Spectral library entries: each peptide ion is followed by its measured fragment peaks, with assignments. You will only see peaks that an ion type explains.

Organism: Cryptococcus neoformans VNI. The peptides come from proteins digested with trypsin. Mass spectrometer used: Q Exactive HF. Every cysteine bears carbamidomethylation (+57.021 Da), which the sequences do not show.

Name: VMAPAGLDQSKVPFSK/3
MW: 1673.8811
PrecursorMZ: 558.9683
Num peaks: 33
70.07 30 imm P
72.08 98 imm V
74.06 8 y1 2+
84.04 4 imm Q-NH3
84.08 22 imm K-NH3
86.10 78 imm L/I
101.07 9 imm Q
104.05 7 imm M
120.08 15 imm F
129.10 15 y1-H2O
130.09 5 y1-NH3
141.10 10 internal AP-CO
143.12 14 internal GL-CO
147.11 15 y1
169.10 12 internal AP
171.11 19 internal GL
201.12 7 internal LD-CO
203.09 4 internal MA
203.12 100 a2
226.12 5 internal PAG
229.12 5 internal LD
231.12 88 b2
234.14 10 y2
302.15 19 b3
357.18 10 internal LDQ
454.23 6 internal PAGLD
458.58 12 y13 3+
478.27 34 y4
577.33 5 y5
603.33 6 y11 2+
638.85 5 y12 2+
687.37 26 y13 2+
722.89 24 y14 2+
Chance of being right: 0.99

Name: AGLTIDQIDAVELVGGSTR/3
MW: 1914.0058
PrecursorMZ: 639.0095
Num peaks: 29
72.08 73 imm V
74.06 3 imm T
84.04 4 imm E-H2O
86.10 100 imm L/I
101.07 3 a2
102.06 12 imm E
129.10 5 internal VG-CO
157.10 2 internal VG
175.12 5 y1
185.16 6 internal LV-CO
187.07 2 internal DA
201.12 4 internal ID-CO
213.16 2 internal LV
215.14 4 internal LT
229.12 5 internal ID
242.15 4 b3
243.13 3 internal EL
244.09 4 internal DQ
288.66 2 y6 2+
300.16 2 internal IDA
325.19 3 b4-H2O
343.20 3 b4
363.20 2 y3
420.22 13 y4
438.27 3 b5-H2O
477.24 60 y5
576.31 19 y6
689.39 6 y7
818.43 2 y8
Chance of being right: 0.99